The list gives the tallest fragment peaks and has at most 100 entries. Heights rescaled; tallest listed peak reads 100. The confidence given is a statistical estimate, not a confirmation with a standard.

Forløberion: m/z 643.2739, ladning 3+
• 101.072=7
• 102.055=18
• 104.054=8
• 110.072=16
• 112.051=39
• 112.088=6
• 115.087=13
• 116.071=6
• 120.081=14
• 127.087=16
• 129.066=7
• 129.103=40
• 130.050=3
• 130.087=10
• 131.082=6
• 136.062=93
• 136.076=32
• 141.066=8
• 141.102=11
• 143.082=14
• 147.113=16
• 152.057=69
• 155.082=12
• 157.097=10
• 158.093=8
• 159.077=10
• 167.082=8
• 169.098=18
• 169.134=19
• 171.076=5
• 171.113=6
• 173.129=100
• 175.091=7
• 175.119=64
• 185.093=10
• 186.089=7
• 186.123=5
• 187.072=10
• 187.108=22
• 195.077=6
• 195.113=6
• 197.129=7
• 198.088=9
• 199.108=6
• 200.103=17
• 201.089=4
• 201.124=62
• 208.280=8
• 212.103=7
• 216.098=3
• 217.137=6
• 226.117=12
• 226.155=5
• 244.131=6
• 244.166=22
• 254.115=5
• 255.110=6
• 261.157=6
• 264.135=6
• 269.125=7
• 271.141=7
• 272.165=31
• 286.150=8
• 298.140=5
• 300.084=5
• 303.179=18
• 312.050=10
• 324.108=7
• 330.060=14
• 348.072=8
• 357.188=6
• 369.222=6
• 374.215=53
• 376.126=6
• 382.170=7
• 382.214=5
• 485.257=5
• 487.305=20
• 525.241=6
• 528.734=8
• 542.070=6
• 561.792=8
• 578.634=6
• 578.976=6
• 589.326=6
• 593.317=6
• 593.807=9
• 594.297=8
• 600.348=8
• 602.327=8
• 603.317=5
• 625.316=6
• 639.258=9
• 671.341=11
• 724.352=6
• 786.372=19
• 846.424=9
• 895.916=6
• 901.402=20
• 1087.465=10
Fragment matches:
  175.119 y1 +R
  303.179 y2 +Q
  374.215 y3 +A
  487.305 y4 +I
  602.327 y5 +D
  201.124 b2 +SL
  272.165 b3 +A
  158.093 y1-NH3
  286.150 y2-NH3
  357.188 y3-NH3
  671.341 y6-H3PO4
  786.372 y7-H3PO4
  901.402 y8-H3PO4
  1087.465 y10-H3PO4
  382.214 b5-H2O
  173.129 a2
  244.166 a3
  186.089 int GAG
  198.088 int GGT-H2O
  200.103 int AAG
  216.098 int GGT
  271.141 int AAGA
  101.072 Q immonium
  102.055 E immonium
  112.088 R-NH3 immonium
Best candidate: SLAAGAGGGTGEDDS[Phospho]DIAQR - secure
Chemical formula: C72H119N24O36P
Mass error: +2.2 ppm
Share of listed intensity explained: 39%
Bonds covered: 7 of 19
Observed mass: 1926.800 Da
Residues whose order the peaks leave open: S1-L2, A4-S15

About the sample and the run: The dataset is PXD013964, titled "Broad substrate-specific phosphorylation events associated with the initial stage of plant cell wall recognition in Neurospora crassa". The sample was sourced from Neurospora crassa. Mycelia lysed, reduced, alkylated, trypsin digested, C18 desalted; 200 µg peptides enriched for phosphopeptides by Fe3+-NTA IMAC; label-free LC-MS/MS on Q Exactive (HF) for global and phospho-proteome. Experimental condition: strain: FGSC 2489; genotype: wild type; medium: Vogel's salts, pre-grown on 2% sucrose; treatment: D-glucose; dose: 2 mM; time: 2 minute; extract: IMAC phosphopeptide enrichment.